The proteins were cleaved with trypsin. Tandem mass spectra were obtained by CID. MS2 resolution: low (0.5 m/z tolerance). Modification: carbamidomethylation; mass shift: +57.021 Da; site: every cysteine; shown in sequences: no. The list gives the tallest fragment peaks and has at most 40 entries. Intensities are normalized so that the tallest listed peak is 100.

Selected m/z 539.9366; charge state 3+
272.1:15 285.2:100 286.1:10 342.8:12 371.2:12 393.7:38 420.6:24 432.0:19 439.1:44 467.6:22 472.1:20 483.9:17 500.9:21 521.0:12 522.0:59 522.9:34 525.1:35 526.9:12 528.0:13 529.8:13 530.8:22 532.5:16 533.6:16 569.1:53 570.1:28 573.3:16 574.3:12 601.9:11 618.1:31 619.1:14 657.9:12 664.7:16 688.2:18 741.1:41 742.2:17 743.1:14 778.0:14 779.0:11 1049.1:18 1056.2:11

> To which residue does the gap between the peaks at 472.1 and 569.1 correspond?
A difference of 97.0 is observed; it matches proline (P), residue mass 97.1.

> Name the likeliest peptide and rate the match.
1) IELDFCVGDPSLPR (confident)

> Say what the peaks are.
272.1 y2
472.1 y4
569.1 y5
285.2 y5^2
342.8 y6^2
741.1 y7
371.2 y7^2
420.6 y8^2
500.9 y9^2
688.2 y12^2
618.1 b5
778.0 b6
439.1 b7^2
467.6 b8^2
1049.1 b9
525.1 b9^2
664.7 b12-H2O^2
619.1 b5+i
742.2 y7+i

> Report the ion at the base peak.
It is y5^2 at m/z 285.2: the last 5 residues (PSLPR), charge 2+.

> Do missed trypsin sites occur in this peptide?
None present.

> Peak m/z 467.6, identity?
At m/z 467.6: b8^2, corresponding to the first 8 residues (IELDFCVG), charge 2+.

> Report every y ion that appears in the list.
y2, y4, y5, y6, y7, y8, y9 and y12.